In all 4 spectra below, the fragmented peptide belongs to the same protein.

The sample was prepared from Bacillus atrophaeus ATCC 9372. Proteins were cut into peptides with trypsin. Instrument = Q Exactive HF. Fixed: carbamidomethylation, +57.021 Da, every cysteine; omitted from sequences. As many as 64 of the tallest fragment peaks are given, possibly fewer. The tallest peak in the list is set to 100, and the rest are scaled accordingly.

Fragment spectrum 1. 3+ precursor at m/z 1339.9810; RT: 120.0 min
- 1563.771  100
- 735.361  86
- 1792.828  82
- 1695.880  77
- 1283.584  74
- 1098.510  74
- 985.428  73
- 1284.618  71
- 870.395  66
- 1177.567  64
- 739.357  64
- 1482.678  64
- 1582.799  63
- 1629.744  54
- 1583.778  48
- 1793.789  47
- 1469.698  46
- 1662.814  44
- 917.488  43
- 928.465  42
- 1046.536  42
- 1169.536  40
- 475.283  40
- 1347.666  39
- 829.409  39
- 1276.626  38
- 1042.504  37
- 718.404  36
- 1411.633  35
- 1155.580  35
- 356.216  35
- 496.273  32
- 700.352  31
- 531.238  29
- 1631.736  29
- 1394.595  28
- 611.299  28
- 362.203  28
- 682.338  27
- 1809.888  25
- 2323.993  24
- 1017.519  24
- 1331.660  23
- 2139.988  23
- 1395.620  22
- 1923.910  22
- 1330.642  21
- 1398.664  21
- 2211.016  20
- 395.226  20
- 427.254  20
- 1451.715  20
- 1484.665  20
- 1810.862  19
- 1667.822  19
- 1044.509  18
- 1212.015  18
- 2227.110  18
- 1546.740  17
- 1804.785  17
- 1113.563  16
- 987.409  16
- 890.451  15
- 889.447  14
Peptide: VSERLDEVNLENALITSDNIYFAQNALDMGADTFTK, 99%
Marked peaks: b13++ 735.361 | y16 1792.828 | b15 1695.880 | y12 1283.584 | y10 1098.510 | y9 985.428 | b11 1284.618 | y8 870.395 | y7 739.357 | y14 1482.678 | b14 1582.799 | y15 1629.744 | b13 1469.698 | b8 928.465 | y11 1169.536 | b7 829.409 | b9 1042.504 | y13 1411.633 | b10 1155.580 | y4 496.273 | b6 700.352 | y13-NH3 1394.595 | y5 611.299 | y6 682.338 | b12 1398.664 | y3 395.226 | b13-H2O 1451.715 | b20++ 1113.563 | b16-NH3++ 890.451

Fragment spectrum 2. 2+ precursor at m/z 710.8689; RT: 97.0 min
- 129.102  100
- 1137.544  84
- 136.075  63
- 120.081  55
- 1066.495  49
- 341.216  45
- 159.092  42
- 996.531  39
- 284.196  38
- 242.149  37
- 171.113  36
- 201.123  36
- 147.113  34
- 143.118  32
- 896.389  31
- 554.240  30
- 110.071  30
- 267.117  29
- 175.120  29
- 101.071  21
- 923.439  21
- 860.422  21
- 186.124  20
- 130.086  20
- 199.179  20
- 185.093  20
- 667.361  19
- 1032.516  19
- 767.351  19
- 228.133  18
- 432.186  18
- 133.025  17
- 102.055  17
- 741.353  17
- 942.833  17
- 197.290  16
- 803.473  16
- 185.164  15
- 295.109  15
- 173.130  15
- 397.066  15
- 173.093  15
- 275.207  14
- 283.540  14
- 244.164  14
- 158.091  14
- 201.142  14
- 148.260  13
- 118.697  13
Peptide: IGIAGLENVYEDK, 99%
Marked peaks: y1-H2O 129.102 | y10 1137.544 | immonium Y 136.075 | y9 1066.495 | b3 284.196 | internal GIA 242.149 | b2 171.113 | y1 147.113 | a2 143.118 | y7 896.389 | y4 554.240 | y1-NH3 130.086 | y6 767.351 | immonium E 102.055

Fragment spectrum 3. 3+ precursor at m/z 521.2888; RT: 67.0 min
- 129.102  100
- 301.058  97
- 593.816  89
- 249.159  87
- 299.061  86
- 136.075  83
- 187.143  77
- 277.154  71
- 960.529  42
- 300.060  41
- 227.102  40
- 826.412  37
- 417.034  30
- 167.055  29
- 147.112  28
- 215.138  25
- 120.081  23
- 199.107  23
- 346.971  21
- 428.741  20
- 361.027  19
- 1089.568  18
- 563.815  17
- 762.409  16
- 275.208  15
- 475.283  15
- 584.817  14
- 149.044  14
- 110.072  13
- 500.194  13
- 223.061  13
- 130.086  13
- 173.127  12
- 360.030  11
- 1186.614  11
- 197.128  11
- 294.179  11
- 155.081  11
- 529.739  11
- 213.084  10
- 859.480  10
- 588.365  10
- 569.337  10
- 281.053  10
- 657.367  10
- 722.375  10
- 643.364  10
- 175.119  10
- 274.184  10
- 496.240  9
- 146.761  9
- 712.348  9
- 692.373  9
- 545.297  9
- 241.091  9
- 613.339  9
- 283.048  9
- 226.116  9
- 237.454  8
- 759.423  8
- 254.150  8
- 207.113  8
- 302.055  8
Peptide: IYVPETGDVIAEKK, 99%
Marked peaks: y1-H2O 129.102 | y11++ 593.816 | a2 249.159 | immonium Y 136.075 | b2 277.154 | y9 960.529 | y1 147.112 | y10 1089.568 | y2 275.208 | y4 475.283 | y11-H2O++ 584.817 | internal PETGD 500.194 | y1-NH3 130.086 | y11 1186.614 | y8 859.480 | y5 588.365 | y10++ 545.297

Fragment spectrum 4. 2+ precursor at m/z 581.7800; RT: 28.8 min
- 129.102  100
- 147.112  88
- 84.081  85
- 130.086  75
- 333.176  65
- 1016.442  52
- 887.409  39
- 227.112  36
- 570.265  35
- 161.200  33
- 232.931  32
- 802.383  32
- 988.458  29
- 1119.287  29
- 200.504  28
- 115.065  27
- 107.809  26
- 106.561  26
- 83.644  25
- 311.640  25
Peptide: SRYYPYGEK, 99%
Marked peaks: y1-H2O 129.102 | y1 147.112 | immonium K-NH3 84.081 | y1-NH3 130.086 | y3 333.176 | b8 1016.442 | b7 887.409 | b2-NH3 227.112 | b4 570.265

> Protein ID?
serine-type D-Ala-D-Ala carboxypeptidase (BATR1942_20790, A0ABN3ZKG2).

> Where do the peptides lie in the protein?
SRYYPYGEK (247-255), IGIAGLENVYEDK (285-297), IYVPETGDVIAEKK (306-319), VSERLDEVNLENALITSDNIYFAQNALDMGADTFTK (448-483).

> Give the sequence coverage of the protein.
Coverage 11% (72/662 residues).